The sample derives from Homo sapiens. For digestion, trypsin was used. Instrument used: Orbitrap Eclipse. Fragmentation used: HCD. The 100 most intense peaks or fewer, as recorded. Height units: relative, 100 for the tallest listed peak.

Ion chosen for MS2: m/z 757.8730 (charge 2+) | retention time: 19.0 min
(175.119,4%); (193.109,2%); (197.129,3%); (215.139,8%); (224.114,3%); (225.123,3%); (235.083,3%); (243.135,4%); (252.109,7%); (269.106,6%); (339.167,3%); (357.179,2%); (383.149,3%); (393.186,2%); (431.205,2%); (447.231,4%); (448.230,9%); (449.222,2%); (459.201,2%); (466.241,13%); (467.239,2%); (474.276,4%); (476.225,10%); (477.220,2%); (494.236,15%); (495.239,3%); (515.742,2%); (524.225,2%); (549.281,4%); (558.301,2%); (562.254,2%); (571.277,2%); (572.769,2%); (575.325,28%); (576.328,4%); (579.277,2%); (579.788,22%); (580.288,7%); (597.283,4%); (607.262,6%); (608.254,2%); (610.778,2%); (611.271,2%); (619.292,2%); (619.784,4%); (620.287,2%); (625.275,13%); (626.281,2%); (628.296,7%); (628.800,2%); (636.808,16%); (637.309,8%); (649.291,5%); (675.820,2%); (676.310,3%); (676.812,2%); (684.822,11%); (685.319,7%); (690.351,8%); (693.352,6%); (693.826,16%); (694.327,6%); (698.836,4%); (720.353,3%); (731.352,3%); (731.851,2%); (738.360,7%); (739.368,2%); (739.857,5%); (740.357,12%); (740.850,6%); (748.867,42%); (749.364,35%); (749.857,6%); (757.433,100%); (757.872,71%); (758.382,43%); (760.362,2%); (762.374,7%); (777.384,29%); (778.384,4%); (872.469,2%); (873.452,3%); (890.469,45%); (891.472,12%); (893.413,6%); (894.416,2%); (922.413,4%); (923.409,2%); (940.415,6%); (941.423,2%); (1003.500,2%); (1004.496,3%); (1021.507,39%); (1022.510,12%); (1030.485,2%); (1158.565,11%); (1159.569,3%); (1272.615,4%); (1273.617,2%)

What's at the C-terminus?
Lysine, i.e. K.

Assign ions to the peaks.
757.87 = precursor++, 890.47 = y8, 748.87 = precursor-H2O++, 1021.51 = y9, 749.36 = precursor-H2O++ M+1, 777.38 = y7, 575.33 = y5, 579.79 = y10++, 636.81 = y11++, 494.24 = b4, 625.28 = b5, 466.24 = a4, 891.47 = y8 M+1, 1022.51 = y9 M+1, 1158.57 = y10, 684.82 = b12++, 476.23 = b4-H2O, 215.14 = a2, 690.35 = y6, 637.31 = y11++ M+1, 685.32 = b12++ M+1, 580.29 = y10++ M+1, 252.11 = internal-NH, 628.30 = y11-NH3++, 738.36 = b6, 607.26 = b5-H2O, 940.42 = b8, 693.35 = y12++, 269.11 = internal-HM, 597.28 = a5, 576.33 = y5 M+1, 778.38 = y7 M+1, 1272.62 = y11, 474.28 = y4, 243.14 = b2, 922.41 = b8-H2O, 720.35 = b6-H2O, 224.11 = internal-NH-CO, 383.15 = internal-NHM, 1159.57 = y10 M+1, 676.31 = b12-NH3++, 225.12 = b2-H2O, 873.45 = y8-NH3, 1004.50 = y9-H2O M+1, 495.24 = b4 M+1, 339.17 = b3-H2O, 675.82 = b12-H2O++, 1273.62 = y11 M+1, 941.42 = b8 M+1, 628.80 = y11-NH3++ M+1, 1003.50 = y9-H2O, 626.28 = b5 M+1, 357.18 = b3, 608.25 = b5-NH3, 760.36 = y7-NH3, 739.37 = b6 M+1, 923.41 = b8-H2O M+1, 571.28 = y10-NH3++, 676.81 = b12-NH3++ M+1, 558.30 = y5-NH3

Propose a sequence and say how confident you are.
ELNHMLSDTGNRK (0.99)

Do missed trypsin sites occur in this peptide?
After R12; 1 in total.

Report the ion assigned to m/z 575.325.
Peak at m/z 575.325, assigned y5: the last 5 residues (TGNRK), charge 1+.

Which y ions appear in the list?
y4, y5, y6, y7, y8, y9, y10, y11 and y12.